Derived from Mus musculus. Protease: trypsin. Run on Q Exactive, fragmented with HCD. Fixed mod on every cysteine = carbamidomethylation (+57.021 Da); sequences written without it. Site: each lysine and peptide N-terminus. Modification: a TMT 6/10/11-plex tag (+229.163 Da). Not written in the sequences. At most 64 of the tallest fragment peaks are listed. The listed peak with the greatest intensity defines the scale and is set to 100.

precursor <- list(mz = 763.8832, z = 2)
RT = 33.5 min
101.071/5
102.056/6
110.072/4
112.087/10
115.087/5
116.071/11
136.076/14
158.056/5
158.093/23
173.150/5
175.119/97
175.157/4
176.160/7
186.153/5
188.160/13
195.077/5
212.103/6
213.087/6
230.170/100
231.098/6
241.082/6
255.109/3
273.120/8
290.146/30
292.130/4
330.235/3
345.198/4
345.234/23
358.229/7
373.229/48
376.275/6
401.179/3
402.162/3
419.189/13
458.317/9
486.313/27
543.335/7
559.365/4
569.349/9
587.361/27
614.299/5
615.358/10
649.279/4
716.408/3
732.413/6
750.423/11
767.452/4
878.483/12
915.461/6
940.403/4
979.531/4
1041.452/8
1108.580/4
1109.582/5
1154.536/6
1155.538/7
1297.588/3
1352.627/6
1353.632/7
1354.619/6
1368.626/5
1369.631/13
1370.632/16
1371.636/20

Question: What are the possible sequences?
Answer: E[Methyl]LTYQTEEDR [90%]

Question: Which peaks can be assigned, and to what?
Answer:
| m/z | ion |
|---|---|
| 230.17 | whole tag |
| 175.12 | y1 |
| 373.23 | b1 |
| 290.15 | y2 |
| 587.36 | b3 |
| 486.31 | b2 |
| 345.23 | a1 |
| 158.09 | y1-NH3 |
| 136.08 | imm. Y |
| 419.19 | y3 |
| 878.48 | b5 |
| 750.42 | b4 |
| 112.09 | imm. R-NH3 |
| 458.32 | a2 |
| 569.35 | b3-H2O |
| 273.12 | y2-NH3 |
| 1041.45 | y8 |
| 1155.54 | y9+i |
| 213.09 | int TE-H2O |
| 1154.54 | y9 |
| 231.10 | int TE |
| 102.06 | imm. E |
| 732.41 | b4-H2O |
| 1109.58 | b7+i |
| 101.07 | imm. Q |
| 940.40 | y7 |
| 979.53 | b6 |
| 559.37 | a3 |
| 292.13 | int YQ |
| 1108.58 | b7 |
| 649.28 | y5 |
| 401.18 | y3-H2O |
| 402.16 | y3-NH3 |

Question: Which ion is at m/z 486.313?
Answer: That peak, m/z 486.313, is b2: the first 2 residues (EL), charge 1+.

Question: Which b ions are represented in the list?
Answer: b1, b2, b3, b4, b5, b6 and b7.

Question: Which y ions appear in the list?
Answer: y1, y2, y3, y5, y7, y8 and y9.

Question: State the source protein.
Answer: Myosin-2 (Myh2, G3UW82), residues 1856 to 1865 (shared; other genes: 5).